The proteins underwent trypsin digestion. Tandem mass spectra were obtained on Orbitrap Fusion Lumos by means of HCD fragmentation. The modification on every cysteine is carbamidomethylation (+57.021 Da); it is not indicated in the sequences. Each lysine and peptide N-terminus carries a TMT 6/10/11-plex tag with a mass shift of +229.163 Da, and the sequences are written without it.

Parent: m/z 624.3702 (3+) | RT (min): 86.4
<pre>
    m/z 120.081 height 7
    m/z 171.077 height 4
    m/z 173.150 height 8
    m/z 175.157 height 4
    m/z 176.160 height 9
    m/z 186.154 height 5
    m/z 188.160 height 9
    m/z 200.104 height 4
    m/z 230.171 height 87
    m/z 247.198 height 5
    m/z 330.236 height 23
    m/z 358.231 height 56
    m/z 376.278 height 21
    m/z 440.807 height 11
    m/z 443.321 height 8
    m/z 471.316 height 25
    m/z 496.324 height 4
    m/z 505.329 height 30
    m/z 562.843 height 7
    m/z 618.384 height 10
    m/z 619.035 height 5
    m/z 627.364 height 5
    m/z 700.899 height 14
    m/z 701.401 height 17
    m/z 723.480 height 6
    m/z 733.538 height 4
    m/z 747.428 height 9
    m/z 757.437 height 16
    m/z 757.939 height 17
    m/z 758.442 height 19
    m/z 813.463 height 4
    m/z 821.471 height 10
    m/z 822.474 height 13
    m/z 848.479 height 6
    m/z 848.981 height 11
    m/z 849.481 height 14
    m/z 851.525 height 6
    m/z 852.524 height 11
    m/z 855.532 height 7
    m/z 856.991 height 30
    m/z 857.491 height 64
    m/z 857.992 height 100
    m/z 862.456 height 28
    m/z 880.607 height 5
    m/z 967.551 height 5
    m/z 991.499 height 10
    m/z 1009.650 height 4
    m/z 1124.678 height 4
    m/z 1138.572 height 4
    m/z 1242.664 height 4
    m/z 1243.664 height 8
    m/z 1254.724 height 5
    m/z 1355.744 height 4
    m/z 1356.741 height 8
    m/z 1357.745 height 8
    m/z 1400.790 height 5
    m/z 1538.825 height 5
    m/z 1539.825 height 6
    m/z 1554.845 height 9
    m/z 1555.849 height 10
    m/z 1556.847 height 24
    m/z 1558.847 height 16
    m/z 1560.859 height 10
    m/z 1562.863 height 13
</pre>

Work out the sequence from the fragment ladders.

The precursor appears at m/z 624.3702 with charge 3+; its neutral mass is 1870.089 Da.

Reading the y ions from the C-terminus, with water plus a proton (19.018) as the start:
y1 376.278: +357.260 = K(+229.16)
y2 733.538: +357.260 = K(+229.16)
y3 880.607: +147.069 = F
y4 1009.650: +129.043 = E
y5 1124.678: +115.028 = D
y7 1400.790: +276.112 = a gap that may be E + F (this step gives no order)
The whole peptide (MH+) lies 470.31 above the last y ion, matching a gap that may be L/I + Q, after taking off the terminal +229.16 (this step gives no order)

b series, N-terminal end first, starting from the mass of a proton (1.007):
b1 358.231: +357.224 = Q with the terminal +229.16
b2 471.316: +113.085 = L/I
b3 618.384: +147.068 = F
b4 747.428: +129.044 = E
b5 862.456: +115.028 = D
b6 991.499: +129.043 = E
b7 1138.572: +147.073 = F
The whole peptide (MH+ - H2O) lies 714.51 above the last b ion, matching perhaps K(+229.16) + K(+229.16)

The match is QIFEDEFKK (calculated mass 1870.081 Da). Note that the steps do not separate L from I.

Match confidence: 0.99
Assignments: 120.081 [imm(F)], 230.171 [whole tag], 330.236 [a1], 358.231 [b1], 376.278 [y1], 440.807 [y3^2], 443.321 [a2], 471.316 [b2], 496.324 [y4-H2O^2], 505.329 [y4^2], 562.843 [y5^2], 618.384 [b3], 627.364 [y6^2], 700.899 [y7^2], 701.401 [y7^2 isotope], 733.538 [y2], 747.428 [b4], 757.437 [y8^2], 757.939 [y8^2 isotope], 758.442 [y8^2 2nd isotope], 862.456 [b5], 880.607 [y3], 991.499 [b6], 1009.650 [y4], 1124.678 [y5], 1138.572 [b7], 1400.790 [y7]